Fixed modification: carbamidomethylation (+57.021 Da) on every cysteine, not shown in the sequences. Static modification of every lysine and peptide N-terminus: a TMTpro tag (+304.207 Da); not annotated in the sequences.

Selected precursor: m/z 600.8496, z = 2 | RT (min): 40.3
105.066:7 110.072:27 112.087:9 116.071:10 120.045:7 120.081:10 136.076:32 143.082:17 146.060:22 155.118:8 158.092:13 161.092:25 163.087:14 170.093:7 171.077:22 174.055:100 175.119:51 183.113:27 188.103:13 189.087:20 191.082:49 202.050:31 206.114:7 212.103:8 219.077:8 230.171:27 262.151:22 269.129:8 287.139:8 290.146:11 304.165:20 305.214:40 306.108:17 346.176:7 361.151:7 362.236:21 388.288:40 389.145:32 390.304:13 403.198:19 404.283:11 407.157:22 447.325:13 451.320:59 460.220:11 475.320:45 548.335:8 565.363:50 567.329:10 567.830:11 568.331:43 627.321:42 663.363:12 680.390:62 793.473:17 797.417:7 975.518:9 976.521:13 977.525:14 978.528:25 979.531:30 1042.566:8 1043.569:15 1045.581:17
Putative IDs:
1) VAPLPEDR (0.90)
Mods: only the fixed ones | Elemental formula: C47[13C]7H90N12[15N]2O16 | Intensity explained: 14% | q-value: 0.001 | Stretches of unproven order: P3-E6
Fragment annotation: immonium R-NH3 at 112.087, y1-NH3 at 158.092, y1 at 175.119, y2 at 290.146, cleaved tag at 305.214, b1 at 404.283, a2 at 447.325, b2 at 475.320, y7 at 797.417

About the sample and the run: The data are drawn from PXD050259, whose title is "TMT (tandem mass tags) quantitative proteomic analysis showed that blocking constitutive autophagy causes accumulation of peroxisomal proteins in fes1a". This sample is of Arabidopsis thaliana origin. Nine-day-old seedlings were lysed in SDT buffer, digested with trypsin by FASP, and 100 µg peptides per sample were TMT-labelled. The pooled peptides were fractionated and analysed by LC-MS/MS on a Q Exactive HF. The sample: material: seedlings; medium: MS solid medium. The protein sample was treated with trypsin for digestion. Acquired on Q Exactive HF with HCD.